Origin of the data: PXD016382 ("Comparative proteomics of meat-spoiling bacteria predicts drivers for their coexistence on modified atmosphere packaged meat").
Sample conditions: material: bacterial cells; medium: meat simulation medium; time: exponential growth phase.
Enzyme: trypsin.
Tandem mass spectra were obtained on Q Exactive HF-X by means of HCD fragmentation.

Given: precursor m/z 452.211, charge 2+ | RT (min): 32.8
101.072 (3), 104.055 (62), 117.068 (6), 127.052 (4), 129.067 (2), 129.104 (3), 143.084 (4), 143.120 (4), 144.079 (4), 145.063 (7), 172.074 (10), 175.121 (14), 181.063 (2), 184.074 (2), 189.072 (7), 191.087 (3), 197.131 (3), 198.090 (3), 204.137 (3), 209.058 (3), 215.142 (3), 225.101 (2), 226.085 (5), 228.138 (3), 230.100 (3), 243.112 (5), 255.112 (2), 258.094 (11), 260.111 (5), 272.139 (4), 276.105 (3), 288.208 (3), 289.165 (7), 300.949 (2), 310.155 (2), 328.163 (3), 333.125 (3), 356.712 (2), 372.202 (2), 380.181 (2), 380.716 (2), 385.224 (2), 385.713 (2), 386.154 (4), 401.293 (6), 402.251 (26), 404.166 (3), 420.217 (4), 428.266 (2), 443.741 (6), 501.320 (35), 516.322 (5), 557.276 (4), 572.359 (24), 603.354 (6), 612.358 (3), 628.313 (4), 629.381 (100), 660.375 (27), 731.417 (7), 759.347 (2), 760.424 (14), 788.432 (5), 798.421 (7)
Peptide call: GSMAHSEGK - 65%
Peak annotations: 204.137 = y(2), 420.217 = y(4), 557.276 = y(5), 628.313 = y(6), 759.347 = y(7), 380.181 = y(7)²⁺, 145.063 = b(2), 276.105 = b(3), 129.104 = y(1)-H2O, 127.052 = b(2)-H2O, 258.094 = b(3)-H2O, 117.068 = a(2), 104.055 = immonium M